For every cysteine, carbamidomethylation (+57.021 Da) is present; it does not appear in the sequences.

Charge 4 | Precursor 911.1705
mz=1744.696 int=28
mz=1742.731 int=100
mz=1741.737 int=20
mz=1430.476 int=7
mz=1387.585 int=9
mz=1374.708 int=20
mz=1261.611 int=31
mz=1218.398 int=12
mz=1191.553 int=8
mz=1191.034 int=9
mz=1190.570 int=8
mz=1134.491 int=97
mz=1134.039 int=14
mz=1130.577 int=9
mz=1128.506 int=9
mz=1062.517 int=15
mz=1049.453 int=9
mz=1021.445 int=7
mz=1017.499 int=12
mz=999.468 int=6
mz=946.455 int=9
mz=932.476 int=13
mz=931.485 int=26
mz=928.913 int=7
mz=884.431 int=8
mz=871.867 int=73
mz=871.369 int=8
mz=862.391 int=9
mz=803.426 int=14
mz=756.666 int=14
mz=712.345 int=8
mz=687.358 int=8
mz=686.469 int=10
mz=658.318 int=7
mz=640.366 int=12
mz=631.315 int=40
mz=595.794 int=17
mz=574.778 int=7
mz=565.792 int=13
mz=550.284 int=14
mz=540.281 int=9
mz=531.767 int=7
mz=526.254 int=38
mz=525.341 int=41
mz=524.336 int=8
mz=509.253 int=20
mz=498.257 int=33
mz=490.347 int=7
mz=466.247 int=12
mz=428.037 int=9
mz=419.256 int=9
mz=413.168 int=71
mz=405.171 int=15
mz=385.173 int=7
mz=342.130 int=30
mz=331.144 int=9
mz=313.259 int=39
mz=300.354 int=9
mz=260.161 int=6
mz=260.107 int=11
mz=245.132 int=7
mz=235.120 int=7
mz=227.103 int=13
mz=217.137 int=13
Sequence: MLPHAPGVQMQAIPEDAIPEESGDEDEDDPDK(+4.03)R(+6.02)
Probability correct: 99%
Calculated monoisotopic mass: 3640.6543 Da
Precursor mass error: -0.4 ppm
Explained intensity: 70%
Backbone bonds with an ion: 17 of 32
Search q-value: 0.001
Organism: Homo sapiens
Precursor neutral mass: 3640.653 Da
Order not shown by the fragments: M1-L2, P3-A5, P6-V8, P14-E15, D16-I18, P19-E21, S22-D24, E27-D28, P30-D31, K32-R33
Peak assignments:
mz=1744.696 int=28 <?>
mz=1742.731 int=100 <y15>
mz=1741.737 int=20 <?>
mz=1430.476 int=7 <?>
mz=1387.585 int=9 <y12>
mz=1374.708 int=20 <b13>
mz=1261.611 int=31 <b12>
mz=1218.398 int=12 <?>
mz=1191.553 int=8 <b23-NH3++>
mz=1191.034 int=9 <y21++>
mz=1190.570 int=8 <?>
mz=1134.491 int=97 <y20++>
mz=1134.039 int=14 <?>
mz=1130.577 int=9 <?>
mz=1128.506 int=9 <y9>
mz=1062.517 int=15 <b10>
mz=1049.453 int=9 <?>
mz=1021.445 int=7 <y18++>
mz=1017.499 int=12 <?>
mz=999.468 int=6 <y8>
mz=946.455 int=9 <?>
mz=932.476 int=13 <?>
mz=931.485 int=26 <b9>
mz=928.913 int=7 <?>
mz=884.431 int=8 <y7>
mz=871.867 int=73 <y15++>
mz=871.369 int=8 <?>
mz=862.391 int=9 <?>
mz=803.426 int=14 <b8>
mz=756.666 int=14 <y20+++>
mz=712.345 int=8 <?>
mz=687.358 int=8 <?>
mz=686.469 int=10 <?>
mz=658.318 int=7 <?>
mz=640.366 int=12 <y5>
mz=631.315 int=40 <b12++>
mz=595.794 int=17 <b11++>
mz=574.778 int=7 <?>
mz=565.792 int=13 <?>
mz=550.284 int=14 <b5>
mz=540.281 int=9 <?>
mz=531.767 int=7 <b10++>
mz=526.254 int=38 <int. PEDAI>
mz=525.341 int=41 <y4>
mz=524.336 int=8 <?>
mz=509.253 int=20 <?>
mz=498.257 int=33 <?>
mz=490.347 int=7 <?>
mz=466.247 int=12 <b9++>
mz=428.037 int=9 <?>
mz=419.256 int=9 <?>
mz=413.168 int=71 <int. PEDA>
mz=405.171 int=15 <?>
mz=385.173 int=7 <?>
mz=342.130 int=30 <int. PED>
mz=331.144 int=9 <int. MQA>
mz=313.259 int=39 <y2>
mz=300.354 int=9 <?>
mz=260.161 int=6 <?>
mz=260.107 int=11 <int. QM>
mz=245.132 int=7 <b2>
mz=235.120 int=7 <int. PH>
mz=227.103 int=13 <int. PE>
mz=217.137 int=13 <a2>

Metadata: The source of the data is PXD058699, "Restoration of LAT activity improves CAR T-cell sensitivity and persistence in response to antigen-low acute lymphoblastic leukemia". Sample from Homo sapiens. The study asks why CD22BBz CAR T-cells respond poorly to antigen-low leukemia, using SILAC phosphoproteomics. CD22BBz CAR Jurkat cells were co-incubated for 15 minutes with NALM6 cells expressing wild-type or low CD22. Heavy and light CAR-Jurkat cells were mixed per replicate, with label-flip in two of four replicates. Recorded for this sample: strain: Jurkat (CD22BBz CAR clone) co-incubated with NALM6; material: cells; time: 15 min co-incubation; extract: phosphopeptides (TiO2 and Fe-NTA enrichment); fraction: high pH fraction 6. The proteins were cleaved with trypsin. Fragmentation: HCD; instrument: Q Exactive HF-X.